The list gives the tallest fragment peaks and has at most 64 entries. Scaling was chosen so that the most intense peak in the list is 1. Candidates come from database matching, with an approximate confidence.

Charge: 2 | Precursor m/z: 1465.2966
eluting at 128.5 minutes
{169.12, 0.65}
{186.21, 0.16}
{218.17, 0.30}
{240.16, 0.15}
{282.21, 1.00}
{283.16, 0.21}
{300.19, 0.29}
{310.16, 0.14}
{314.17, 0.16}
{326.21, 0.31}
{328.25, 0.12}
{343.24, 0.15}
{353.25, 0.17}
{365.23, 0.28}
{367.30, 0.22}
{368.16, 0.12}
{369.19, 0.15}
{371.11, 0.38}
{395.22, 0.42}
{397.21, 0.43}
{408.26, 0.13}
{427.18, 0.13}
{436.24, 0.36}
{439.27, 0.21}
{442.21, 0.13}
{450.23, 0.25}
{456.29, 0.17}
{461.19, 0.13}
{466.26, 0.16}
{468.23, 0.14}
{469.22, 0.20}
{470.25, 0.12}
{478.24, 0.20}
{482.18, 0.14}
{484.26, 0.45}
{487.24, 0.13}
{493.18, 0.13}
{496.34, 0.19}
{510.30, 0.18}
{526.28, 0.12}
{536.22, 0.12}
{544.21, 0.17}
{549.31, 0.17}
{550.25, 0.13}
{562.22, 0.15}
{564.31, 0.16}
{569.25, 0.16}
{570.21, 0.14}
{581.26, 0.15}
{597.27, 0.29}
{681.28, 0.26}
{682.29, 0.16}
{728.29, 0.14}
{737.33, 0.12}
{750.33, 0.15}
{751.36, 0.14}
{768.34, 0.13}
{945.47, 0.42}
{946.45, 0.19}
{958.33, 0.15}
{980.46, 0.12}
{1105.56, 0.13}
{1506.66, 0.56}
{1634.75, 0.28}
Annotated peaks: b3-H2O at 282.21, y14 at 1506.66, b5 at 484.26, y9 at 945.47, b4 at 371.11, y4 at 436.24, y2 at 218.17, b6 at 597.27, b3 at 300.19, y3 at 365.23, y15 at 1634.75, y9 13C at 946.45, b4-H2O at 353.25, a5 at 456.29, y5 at 549.31, a6 at 569.25, b5-H2O at 466.26, a4 at 343.24, y18²⁺ at 980.46, b8-H2O at 737.33
Top hit: MAPALLTGNTIVIKPSEFTPNNAIAFAK 90%
Modifications: none
Intensity explained: 43%
Bond coverage: 12 of 27
Protein's organism: Escherichia coli

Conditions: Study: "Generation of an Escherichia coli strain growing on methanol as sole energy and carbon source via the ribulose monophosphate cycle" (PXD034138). The biological source of the sample is Escherichia coli. Conditions of this sample: material: cells. Cleavage enzyme: trypsin. Spectrometer: Orbitrap Fusion Lumos. Fragments were measured at unit resolution, so match them within 0.5 m/z.